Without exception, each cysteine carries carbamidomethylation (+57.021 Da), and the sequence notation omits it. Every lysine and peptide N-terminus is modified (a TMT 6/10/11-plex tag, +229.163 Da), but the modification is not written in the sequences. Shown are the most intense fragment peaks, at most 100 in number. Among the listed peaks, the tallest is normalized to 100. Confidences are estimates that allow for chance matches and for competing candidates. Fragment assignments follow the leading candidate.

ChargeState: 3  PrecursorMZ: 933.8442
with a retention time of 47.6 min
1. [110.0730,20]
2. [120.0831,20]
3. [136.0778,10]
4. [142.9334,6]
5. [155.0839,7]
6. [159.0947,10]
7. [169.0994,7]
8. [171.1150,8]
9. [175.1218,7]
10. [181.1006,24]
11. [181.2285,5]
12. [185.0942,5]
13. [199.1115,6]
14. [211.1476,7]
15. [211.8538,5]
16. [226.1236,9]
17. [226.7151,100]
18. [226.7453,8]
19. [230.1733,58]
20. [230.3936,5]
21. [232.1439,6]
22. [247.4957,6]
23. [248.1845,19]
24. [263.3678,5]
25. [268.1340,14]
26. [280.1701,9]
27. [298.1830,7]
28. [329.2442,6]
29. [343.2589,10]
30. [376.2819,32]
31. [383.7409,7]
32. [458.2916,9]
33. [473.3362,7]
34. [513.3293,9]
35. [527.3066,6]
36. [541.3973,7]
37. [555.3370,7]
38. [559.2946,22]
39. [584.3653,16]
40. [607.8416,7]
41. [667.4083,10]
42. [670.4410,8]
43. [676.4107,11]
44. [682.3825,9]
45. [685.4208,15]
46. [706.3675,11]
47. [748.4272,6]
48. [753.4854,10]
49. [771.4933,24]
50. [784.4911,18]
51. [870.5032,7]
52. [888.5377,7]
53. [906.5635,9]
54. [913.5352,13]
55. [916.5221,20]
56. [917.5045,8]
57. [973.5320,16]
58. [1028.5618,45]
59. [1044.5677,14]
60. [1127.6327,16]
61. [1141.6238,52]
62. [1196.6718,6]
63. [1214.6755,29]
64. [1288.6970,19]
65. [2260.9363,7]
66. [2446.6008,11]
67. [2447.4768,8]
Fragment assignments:
- y1 +R, 175.1218
- y2 +G, 232.1439
- y3++ +E, 181.1006
- y5 +PT, 559.2946
- y6 +F, 706.3675
- y8 +PL, 916.5221
- y9 +G, 973.5320
- y10 +A, 1044.5677
- y11 +P, 1141.6238
- y12 +F, 1288.6970
- b3 +PSV, 513.3293
- b4 +A, 584.3653
- b5 +T, 685.4208
- b6 +V, 784.4911
- b7 +E, 913.5352
- b8 +D, 1028.5618
- b9 +V, 1127.6327
- b10 +S, 1214.6755
- b5-H2O, 667.4083
- b10-H2O, 1196.6718
- int. GP, 155.0839
- int. PA, 169.0994
- int. VA, 171.1150
- int. SP, 185.0942
- int. PT, 199.1115
- int. PL, 211.1476
- int. PAG, 226.1236
- int. PTV-H2O, 280.1701
- int. PTV, 298.1830
- F immonium, 120.0831
- cleaved tag, 230.1733
Leading candidate: PSVATVEDVSPTVFPAGPLFPTEGR
ID confidence: high, 99%
Theoretical neutral mass: 2798.4694 Da | Error: +14.8 ppm | Bonds covered: 18 of 24 | Peptide ends: one end was not made by the enzyme | Stretches of unproven order: P1-V3, P11-V13, P18-L19, P21-T22

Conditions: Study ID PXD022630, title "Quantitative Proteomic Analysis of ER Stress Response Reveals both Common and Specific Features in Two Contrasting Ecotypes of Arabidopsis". Sample species: Arabidopsis thaliana. The sample: material: whole seedlings. The sample was digested using trypsin. Spectra from Q Exactive, fragmentation method HCD.